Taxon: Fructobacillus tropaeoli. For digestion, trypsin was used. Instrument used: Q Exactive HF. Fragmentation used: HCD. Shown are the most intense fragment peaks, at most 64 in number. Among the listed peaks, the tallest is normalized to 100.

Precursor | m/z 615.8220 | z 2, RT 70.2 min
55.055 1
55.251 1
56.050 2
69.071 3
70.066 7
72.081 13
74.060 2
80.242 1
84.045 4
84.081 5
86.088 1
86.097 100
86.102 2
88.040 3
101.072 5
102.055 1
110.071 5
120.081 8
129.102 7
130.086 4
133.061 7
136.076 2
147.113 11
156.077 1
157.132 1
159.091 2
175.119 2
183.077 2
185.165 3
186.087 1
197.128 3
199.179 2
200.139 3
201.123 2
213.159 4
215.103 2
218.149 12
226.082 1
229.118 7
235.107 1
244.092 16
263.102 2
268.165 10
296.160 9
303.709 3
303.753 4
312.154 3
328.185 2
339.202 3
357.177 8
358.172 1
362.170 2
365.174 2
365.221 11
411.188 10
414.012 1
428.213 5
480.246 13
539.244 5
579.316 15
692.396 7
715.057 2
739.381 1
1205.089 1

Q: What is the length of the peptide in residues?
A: Peptide length = 11 residues.

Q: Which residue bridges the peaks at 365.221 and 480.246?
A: Observed difference: 115.025. Matching residue: aspartate (D). Residue mass: 115.027.

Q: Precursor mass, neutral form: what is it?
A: 1229.629 Da, calculated as (m/z − 1.00728) × 2.

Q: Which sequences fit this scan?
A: (pyro)-QAIDQIVDFAK (prob. 99%)

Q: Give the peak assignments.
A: 86.097 (imm. L/I); 244.092 (DQ internal); 579.316 (y(5)+); 72.081 (imm. V); 480.246 (y(4)+); 218.149 (y(2)+); 147.113 (y(1)+); 365.221 (y(3)+); 411.188 (b(4)+); 268.165 (a(3)+); 296.160 (b(3)+); 120.081 (imm. F); 357.177 (IDQ internal); 229.118 (ID internal); 692.396 (y(6)+); 129.102 (y(1)-H2O+); 101.072 (imm. Q); 428.213 (AIDQ internal); 84.081 (imm. K-NH3); 539.244 (b(5)+); 130.086 (y(1)-NH3+); 84.045 (a(1)+); 213.159 (IV internal); 185.165 (IV-CO internal); 88.040 (imm. D); 200.139 (y(2)-H2O+); 362.170 (VDF internal); 201.123 (y(2)-NH3+); 263.102 (DF internal); 183.077 (b(2)+); 328.185 (IVD internal); 215.103 (VD internal); 235.107 (DF-CO internal)